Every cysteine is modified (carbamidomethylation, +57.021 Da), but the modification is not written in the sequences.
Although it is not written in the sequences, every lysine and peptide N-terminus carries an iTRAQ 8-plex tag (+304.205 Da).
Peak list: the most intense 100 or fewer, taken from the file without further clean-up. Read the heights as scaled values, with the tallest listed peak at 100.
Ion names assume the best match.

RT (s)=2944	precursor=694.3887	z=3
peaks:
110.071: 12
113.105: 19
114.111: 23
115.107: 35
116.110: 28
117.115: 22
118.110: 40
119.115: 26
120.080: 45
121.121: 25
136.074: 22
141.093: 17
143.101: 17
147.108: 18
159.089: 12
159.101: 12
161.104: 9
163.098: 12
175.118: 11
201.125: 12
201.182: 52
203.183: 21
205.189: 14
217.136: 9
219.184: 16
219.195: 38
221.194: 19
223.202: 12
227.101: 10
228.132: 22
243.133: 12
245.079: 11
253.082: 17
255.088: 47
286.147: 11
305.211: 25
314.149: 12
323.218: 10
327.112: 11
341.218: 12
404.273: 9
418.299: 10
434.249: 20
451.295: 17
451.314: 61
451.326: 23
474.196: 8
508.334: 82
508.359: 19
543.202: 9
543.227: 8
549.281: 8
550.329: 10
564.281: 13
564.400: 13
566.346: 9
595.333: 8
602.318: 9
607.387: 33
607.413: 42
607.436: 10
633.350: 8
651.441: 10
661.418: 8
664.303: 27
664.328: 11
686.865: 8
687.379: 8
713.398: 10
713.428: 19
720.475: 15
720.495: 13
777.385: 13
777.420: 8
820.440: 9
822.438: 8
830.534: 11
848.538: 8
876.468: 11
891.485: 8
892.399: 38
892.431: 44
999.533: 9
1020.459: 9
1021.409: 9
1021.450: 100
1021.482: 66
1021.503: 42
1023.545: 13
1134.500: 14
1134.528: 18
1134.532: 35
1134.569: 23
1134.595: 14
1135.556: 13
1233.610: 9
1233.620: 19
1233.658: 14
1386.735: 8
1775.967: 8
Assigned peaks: y1 451.314 | y2 508.334 | y3 607.413 | y4 720.495 | y5 848.538 | b1 434.249 | b2 549.281 | b3 664.303 | b4 777.385 | b5 892.431 | b6 1021.450 | b7 1134.532 | b8 1233.620 | cleaved tag 305.211 | reporter 113.105 | reporter 114.111 | reporter 115.107 | reporter 116.110 | reporter 117.115 | reporter 118.110 | reporter 119.115 | reporter 121.121
Rank 1: EDDLN[+0.9840]EIVQLVGK
Confidence: 0.99
Other contenders: -
Modifications: deamidation on N5; Elemental formula: C77[13C]14H153N21[15N]2O31; Precursor mass error: -3.4 ppm; Intensity explained: 37%; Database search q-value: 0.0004; From protein: V-type proton ATPase catalytic subunit A (Ahy_A04g021649, A0A445DLJ6); Protein's organism: Arachis hypogaea; Observed mass: 2080.144 Da; Residues whose order the peaks leave open: none

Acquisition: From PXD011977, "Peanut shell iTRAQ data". Biological source: Arachis hypogaea. Digested with trypsin. MS/MS acquired on TripleTOF 5600.